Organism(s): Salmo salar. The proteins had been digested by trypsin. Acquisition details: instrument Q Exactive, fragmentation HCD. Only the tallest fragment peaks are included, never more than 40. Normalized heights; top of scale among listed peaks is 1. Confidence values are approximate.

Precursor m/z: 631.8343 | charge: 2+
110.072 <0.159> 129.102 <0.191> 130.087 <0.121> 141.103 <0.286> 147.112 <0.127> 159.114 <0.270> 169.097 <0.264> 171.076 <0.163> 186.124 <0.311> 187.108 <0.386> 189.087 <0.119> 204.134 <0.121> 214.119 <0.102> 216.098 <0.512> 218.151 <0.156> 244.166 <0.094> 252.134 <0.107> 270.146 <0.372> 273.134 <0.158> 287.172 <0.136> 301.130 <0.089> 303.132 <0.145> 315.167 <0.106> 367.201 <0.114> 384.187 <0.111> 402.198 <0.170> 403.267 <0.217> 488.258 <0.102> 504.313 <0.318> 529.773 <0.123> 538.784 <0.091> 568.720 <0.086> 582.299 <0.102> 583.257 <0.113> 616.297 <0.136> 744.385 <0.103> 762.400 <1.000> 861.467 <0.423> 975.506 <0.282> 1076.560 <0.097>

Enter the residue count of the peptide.
Residue count: 11.

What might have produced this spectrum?
VSTNVEETK(cam)AK
How sure: 0.90

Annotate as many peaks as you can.
147.112 [y(1)+], 218.151 [y(2)+], 403.267 [y(3)+], 504.313 [y(4)+], 762.400 [y(6)+], 861.467 [y(7)+], 975.506 [y(8)+], 488.258 [y(8)++], 1076.560 [y(9)+], 538.784 [y(9)++], 582.299 [y(10)++], 187.108 [b(2)+], 402.198 [b(4)+], 129.102 [y(1)-H2O+], 130.087 [y(1)-NH3+], 744.385 [y(6)-H2O+], 529.773 [y(9)-H2O++], 169.097 [b(2)-H2O+], 270.146 [b(3)-H2O+], 384.187 [b(4)-H2O+], 159.114 [a(2)+], 171.076 [internal ST-H2O], 186.124 [internal NV-CO], 189.087 [internal ST], 214.119 [internal NV], 216.098 [internal TN], 287.172 [internal TK(cam)], 303.132 [internal STN], 315.167 [internal TNV]

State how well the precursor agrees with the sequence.
The expected m/z is 631.8330, making the error +2.1 ppm.

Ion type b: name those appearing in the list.
b2 and b4.

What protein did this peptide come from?
Apolipoprotein A-I (APOA1, B5XBH3), residues 172 to 182.